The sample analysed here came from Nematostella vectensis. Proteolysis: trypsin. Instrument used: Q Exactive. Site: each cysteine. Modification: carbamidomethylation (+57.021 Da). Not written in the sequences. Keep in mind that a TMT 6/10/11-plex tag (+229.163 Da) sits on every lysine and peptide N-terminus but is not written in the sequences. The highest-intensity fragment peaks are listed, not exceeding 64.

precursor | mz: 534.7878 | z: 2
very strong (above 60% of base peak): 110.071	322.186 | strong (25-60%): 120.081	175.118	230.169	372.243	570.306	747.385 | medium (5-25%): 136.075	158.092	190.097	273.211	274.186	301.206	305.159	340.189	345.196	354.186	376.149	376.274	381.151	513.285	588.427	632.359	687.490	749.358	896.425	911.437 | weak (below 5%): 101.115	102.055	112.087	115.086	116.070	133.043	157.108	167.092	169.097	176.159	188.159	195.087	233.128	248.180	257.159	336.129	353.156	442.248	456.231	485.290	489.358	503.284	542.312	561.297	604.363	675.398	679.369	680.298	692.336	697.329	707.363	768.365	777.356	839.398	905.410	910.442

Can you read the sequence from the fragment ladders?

Precursor neutral mass is 1067.561 Da (m/z 534.7878, charge state 2+).

Stepping through the y ions from the C-terminus, beginning from water plus a proton (19.018):
y1 175.118: +156.100 = R
y2 322.186: +147.068 = F
y? 697.329: +375.143 = a gap, left open
y? 768.365: +71.036 = A
Gap between the last y ion and the whole peptide (MH+): 300.20 = A with the terminal +229.16

b series (read from the N-terminus; start 1.007, a proton):
b1 301.206: +300.199 = A with the terminal +229.16
b2 372.243: +71.037 = A
b4 632.359: +260.116 = tentatively L/I + M(+15.99), or P + Y, order unknown
b5 747.385: +115.026 = D
What is left from the last b ion to MH+ less water: 303.17 = tentatively F + R, order unknown

So far the sequence reads AA<gap 260.116>DFR, with masses in place of the unread parts.

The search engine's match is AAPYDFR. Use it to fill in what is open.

PY weighs 260.116, for the gap of 260.116.
Whole peptide: calculated 1067.560 Da, measured 1067.561.

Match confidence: good, 95%
Assigned peaks:
112.087 immonium R-NH3
120.081 immonium F
136.075 immonium Y
157.108 y1-H2O
158.092 y1-NH3
169.097 int. AP
175.118 y1
230.169 tag ion
273.211 a1
301.206 b1
305.159 y2-NH3
322.186 y2
372.243 b2
376.149 int. PYD
604.363 a4
632.359 b4
680.298 y5-NH3
697.329 y5
747.385 b5
768.365 y6